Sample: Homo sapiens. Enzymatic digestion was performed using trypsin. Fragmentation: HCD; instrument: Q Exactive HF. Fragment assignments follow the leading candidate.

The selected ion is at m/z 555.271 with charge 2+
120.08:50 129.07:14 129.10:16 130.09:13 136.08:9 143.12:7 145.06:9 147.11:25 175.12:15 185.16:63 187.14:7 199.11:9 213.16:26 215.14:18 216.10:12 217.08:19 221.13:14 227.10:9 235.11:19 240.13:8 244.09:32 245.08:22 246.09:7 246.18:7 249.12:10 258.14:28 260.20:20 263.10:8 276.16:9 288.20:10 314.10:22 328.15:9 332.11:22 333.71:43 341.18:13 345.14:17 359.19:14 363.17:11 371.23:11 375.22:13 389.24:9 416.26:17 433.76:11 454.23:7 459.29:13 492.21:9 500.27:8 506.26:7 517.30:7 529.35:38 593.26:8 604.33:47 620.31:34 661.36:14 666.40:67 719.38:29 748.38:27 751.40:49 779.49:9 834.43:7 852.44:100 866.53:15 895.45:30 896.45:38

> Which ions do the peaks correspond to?
  147.11 y1
  276.16 y2
  375.22 y3
  506.26 y4
  620.31 y5
  719.38 y6
  129.07 b2
  244.09 b3
  129.10 y1-H2O
  130.09 y1-NH3
  258.14 y2-H2O
  216.10 a3
  120.08 immonium F

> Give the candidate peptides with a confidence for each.
AGDFVNMVEK
Certainty: 99%
Other candidates: nothing close

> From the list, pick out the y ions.
y1, y2, y3, y4, y5 and y6.